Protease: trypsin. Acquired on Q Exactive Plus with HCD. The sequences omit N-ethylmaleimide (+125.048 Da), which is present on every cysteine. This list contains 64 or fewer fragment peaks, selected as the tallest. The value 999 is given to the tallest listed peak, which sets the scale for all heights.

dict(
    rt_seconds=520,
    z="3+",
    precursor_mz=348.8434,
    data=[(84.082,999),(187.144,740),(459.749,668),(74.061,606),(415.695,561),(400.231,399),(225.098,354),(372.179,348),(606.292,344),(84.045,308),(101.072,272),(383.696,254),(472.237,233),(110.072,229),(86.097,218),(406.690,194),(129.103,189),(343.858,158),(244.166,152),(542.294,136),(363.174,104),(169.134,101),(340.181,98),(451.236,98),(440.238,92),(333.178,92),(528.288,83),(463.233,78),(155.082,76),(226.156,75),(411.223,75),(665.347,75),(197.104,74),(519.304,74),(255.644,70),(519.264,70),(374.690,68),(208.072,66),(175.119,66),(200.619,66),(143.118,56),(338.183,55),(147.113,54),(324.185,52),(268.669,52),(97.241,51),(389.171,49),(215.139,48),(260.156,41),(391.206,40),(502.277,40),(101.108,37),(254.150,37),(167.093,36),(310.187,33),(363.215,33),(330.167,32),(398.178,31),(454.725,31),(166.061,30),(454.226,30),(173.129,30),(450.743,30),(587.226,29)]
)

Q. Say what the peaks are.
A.
| m/z | ion |
|---|---|
| 84.082 | immonium K-NH3 |
| 187.144 | a2 |
| 74.061 | y1(2+) |
| 415.695 | y7(2+) |
| 225.098 | int(SH) |
| 372.179 | y6(2+) |
| 606.292 | y5 |
| 84.045 | immonium Q-NH3 |
| 101.072 | immonium Q |
| 383.696 | y7-CH4SO(2+) |
| 472.237 | y8(2+) |
| 110.072 | immonium H |
| 86.097 | immonium L/I |
| 406.690 | y7-H2O(2+) |
| 129.103 | y1-H2O |
| 244.166 | y2 |
| 542.294 | y5-CH4SO |
| 363.174 | y6-H2O(2+) |
| 340.181 | y6-CH4SO(2+) |
| 440.238 | y8-CH4SO(2+) |
| 463.233 | y8-H2O(2+) |
| 197.104 | int(SH-CO) |
| 519.264 | y4 |
| 338.183 | int(LSH) |
| 147.113 | y1 |
| 215.139 | b2 |
| 391.206 | y3 |
| 101.108 | immonium K |

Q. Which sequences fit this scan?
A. TLSHSQM[+15.9949]PK (99%)
Probable second peptide in the scan: KPGVHQPQR/3 at m/z 349.53, with y1 175.119, b2 226.156, y3 400.231, b5 519.304, y4 528.288, y5 665.347